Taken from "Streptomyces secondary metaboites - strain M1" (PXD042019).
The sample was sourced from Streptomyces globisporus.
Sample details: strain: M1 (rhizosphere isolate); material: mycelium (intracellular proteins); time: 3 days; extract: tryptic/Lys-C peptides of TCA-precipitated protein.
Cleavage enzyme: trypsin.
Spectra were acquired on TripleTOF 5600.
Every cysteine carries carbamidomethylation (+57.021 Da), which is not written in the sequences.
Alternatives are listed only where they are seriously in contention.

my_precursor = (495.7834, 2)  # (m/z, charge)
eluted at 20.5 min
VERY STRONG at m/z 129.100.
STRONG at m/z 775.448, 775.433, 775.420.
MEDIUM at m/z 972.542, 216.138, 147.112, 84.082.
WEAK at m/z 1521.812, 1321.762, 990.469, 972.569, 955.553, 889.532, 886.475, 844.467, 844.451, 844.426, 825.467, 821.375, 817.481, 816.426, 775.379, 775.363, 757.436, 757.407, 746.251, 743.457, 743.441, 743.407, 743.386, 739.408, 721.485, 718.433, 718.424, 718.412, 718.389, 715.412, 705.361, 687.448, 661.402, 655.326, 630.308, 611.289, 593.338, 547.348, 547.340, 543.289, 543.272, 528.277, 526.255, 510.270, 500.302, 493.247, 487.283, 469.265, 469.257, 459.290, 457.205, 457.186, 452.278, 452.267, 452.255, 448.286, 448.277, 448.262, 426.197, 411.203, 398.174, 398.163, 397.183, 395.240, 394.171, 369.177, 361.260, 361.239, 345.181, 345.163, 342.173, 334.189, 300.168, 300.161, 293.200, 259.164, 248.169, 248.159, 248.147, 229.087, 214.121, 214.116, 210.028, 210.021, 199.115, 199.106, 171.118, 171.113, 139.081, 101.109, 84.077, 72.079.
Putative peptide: SKGGNVSLTK
Estimated confidence: confident
Formula: C41H75N13O15 | Calculated monoisotopic mass: 989.5506 Da | Error: +1.7 ppm | Intensity explained: 28% | Order not shown by the fragments: G4-N5
Matched peaks:
* 775.433 = y(8)+
* 216.138 = b(2)+
* 84.082 = imm(K-NH3)
* 147.112 = y(1)+
* 248.159 = y(2)+
* 718.412 = y(7)+
* 448.277 = y(4)+
* 543.289 = b(6)+
* 844.451 = b(9)+
* 452.267 = y(9)++
* 743.407 = b(8)+
* 199.106 = b(2)-NH3+
* 715.412 = a(8)+
* 547.348 = y(5)+
* 361.239 = y(3)+
* 101.109 = imm(K)
* 72.079 = imm(V)
* 526.255 = b(6)-NH3+